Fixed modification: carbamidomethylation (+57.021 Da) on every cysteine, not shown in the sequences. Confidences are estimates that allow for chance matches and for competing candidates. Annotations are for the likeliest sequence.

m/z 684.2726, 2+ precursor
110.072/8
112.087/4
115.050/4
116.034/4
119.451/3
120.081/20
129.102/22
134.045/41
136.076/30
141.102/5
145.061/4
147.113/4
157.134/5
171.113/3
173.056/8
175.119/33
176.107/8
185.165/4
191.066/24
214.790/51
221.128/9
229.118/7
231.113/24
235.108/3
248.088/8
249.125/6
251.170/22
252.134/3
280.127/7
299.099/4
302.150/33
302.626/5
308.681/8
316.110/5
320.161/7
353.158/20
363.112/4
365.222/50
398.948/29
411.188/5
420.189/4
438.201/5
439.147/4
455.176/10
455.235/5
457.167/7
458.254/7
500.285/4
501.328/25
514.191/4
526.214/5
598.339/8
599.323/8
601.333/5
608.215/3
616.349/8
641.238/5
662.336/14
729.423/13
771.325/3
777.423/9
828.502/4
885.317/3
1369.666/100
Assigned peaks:
- y1 +D, 134.05
- y2 +G, 191.07
- y3 +G, 248.09
- y4 +D, 363.11
- y7 +TGS, 608.22
- y10 +YGG, 885.32
- b2 +FT, 249.13
- b3 +A, 320.16
- y1-H2O, 116.03
- y2-H2O, 173.06
- b2-H2O, 231.11
- b3-H2O, 302.15
- a2, 221.13
- F immonium, 120.08
- Y immonium, 136.08
Best match: FTAYYGGTGSDGGD (0.99)
Modified residues: none | Molecular formula: C59H78N14O24 | Mass error: -0.5 ppm | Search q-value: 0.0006 | Source protein: Uncharacterized protein (LOC100827723, I1IQE0) | Protein positions: 101-114 | Organism: Brachypodium distachyon | Specificity: one end was not made by the enzyme | Order not fixed by the main ion series: F1-T2, Y5-G7, T8-S10

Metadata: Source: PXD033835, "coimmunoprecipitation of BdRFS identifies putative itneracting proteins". Sample: Brachypodium distachyon. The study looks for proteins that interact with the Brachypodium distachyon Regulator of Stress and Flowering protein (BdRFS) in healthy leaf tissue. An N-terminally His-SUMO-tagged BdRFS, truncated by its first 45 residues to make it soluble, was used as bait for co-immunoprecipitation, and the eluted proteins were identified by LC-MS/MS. Conditions of this sample: material: leaf; health: healthy; extract: co-immunoprecipitation eluate, in-gel trypsin digest. The peptides come from proteins digested with trypsin. Recorded on Q Exactive HF. The software merged each recognised isotope cluster into one peak at charge 1.